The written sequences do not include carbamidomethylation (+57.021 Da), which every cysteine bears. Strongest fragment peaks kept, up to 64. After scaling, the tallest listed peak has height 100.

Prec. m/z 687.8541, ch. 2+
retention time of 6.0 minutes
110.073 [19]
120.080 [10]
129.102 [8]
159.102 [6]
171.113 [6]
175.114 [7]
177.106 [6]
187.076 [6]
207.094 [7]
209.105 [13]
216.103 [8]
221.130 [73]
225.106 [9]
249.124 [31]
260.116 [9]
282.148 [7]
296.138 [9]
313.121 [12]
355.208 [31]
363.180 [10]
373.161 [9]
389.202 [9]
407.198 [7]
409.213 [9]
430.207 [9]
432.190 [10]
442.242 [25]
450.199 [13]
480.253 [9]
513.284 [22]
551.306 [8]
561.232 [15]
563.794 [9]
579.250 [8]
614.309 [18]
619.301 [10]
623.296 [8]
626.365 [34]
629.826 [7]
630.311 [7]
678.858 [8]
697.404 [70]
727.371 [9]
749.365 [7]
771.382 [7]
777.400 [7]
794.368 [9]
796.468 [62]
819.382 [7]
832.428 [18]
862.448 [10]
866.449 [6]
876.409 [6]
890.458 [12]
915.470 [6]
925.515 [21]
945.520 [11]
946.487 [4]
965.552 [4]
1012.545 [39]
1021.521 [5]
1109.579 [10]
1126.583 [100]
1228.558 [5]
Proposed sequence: TFNSEVALASHAK
Est. probability: 99%
Runners-up: -
Calculated mass: 1373.6939 Da
Error: -0.2 ppm
Explained intensity: 67%
Bond coverage: 9 of 12
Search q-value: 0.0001
Measured neutral mass: 1373.694 Da
Residues whose order the peaks leave open: T1-F2, H11-K13
Matched peaks:
110.073 [19] [immonium H]
120.080 [10] [immonium F]
129.102 [8] [y1-H2O]
159.102 [6] [unknown]
171.113 [6] [int(VA)]
175.114 [7] [unknown]
177.106 [6] [unknown]
187.076 [6] [unknown]
207.094 [7] [unknown]
209.105 [13] [int(HA)]
216.103 [8] [unknown]
221.130 [73] [a2]
225.106 [9] [unknown]
249.124 [31] [b2]
260.116 [9] [unknown]
282.148 [7] [unknown]
296.138 [9] [int(ASH)]
313.121 [12] [unknown]
355.208 [31] [y3]
363.180 [10] [unknown]
373.161 [9] [unknown]
389.202 [9] [unknown]
407.198 [7] [unknown]
409.213 [9] [unknown]
430.207 [9] [unknown]
432.190 [10] [b4-H2O]
442.242 [25] [y4]
450.199 [13] [b4]
480.253 [9] [unknown]
513.284 [22] [y5]
551.306 [8] [unknown]
561.232 [15] [b5-H2O]
563.794 [9] [y11++]
579.250 [8] [b5]
614.309 [18] [unknown]
619.301 [10] [unknown]
623.296 [8] [unknown]
626.365 [34] [y6]
629.826 [7] [unknown]
630.311 [7] [unknown]
678.858 [8] [parent-H2O++]
697.404 [70] [y7]
727.371 [9] [unknown]
749.365 [7] [unknown]
771.382 [7] [unknown]
777.400 [7] [unknown]
794.368 [9] [unknown]
796.468 [62] [y8]
819.382 [7] [unknown]
832.428 [18] [unknown]
862.448 [10] [unknown]
866.449 [6] [unknown]
876.409 [6] [unknown]
890.458 [12] [unknown]
915.470 [6] [b9-H2O]
925.515 [21] [y9]
945.520 [11] [unknown]
946.487 [4] [unknown]
965.552 [4] [unknown]
1012.545 [39] [y10]
1021.521 [5] [unknown]
1109.579 [10] [y11-NH3]
1126.583 [100] [y11]
1228.558 [5] [unknown]

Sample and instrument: Sample conditions: organism: Hordeum vulgare; strain: Golden Promise; material: embryo; extract: phosphopeptide enrichment (HAMMOC, titania). Digestion of the proteins employed trypsin. Source instrument: TripleTOF 5600.